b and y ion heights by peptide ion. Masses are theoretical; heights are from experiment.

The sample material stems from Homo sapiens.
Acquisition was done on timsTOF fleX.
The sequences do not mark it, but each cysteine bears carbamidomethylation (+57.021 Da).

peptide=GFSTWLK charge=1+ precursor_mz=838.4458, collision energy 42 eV
260.197	64	y2
393.177	73	b4
446.276	99	y3
547.324	100	y4
579.256	73	b5
634.356	62	y5
692.340	61	b6
781.424	11	y6

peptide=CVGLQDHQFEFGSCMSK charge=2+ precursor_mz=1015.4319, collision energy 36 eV
430.212	72	b4
816.338	47	y7
938.415	50	b8
1085.483	100	b9
1214.526	62	b10
1357.566	59	y11

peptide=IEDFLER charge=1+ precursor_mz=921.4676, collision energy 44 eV
243.134	85	b2
505.229	43	b4
564.314	100	y4
679.341	64	y5
747.356	38	b6
808.384	18	y6

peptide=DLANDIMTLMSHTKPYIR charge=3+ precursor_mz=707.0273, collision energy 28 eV
300.155	56	b3
529.225	54	b5
642.309	52	b6
673.866	82	y11++
739.386	98	y12++
795.928	51	y13++
853.442	82	y14++
910.463	100	y15++
914.521	11	y7
916.440	51	b16++
945.982	99	y16++
1205.554	14	b11

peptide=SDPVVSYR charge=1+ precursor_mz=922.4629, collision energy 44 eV
300.119	3	b3
498.256	20	b5
524.283	24	y4
585.288	31	b6
720.404	100	y6

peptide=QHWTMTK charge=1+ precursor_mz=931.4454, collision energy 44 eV
379.201	67	y3
452.204	100	b3
480.249	49	y4
553.252	49	b4
666.328	45	y5
684.292	49	b5
785.340	38	b6
803.387	43	y6

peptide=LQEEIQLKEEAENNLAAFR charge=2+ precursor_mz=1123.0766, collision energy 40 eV
393.224	54	y3
741.378	56	b6
805.432	44	y7
854.462	48	b7
934.474	55	y8
1134.554	100	y10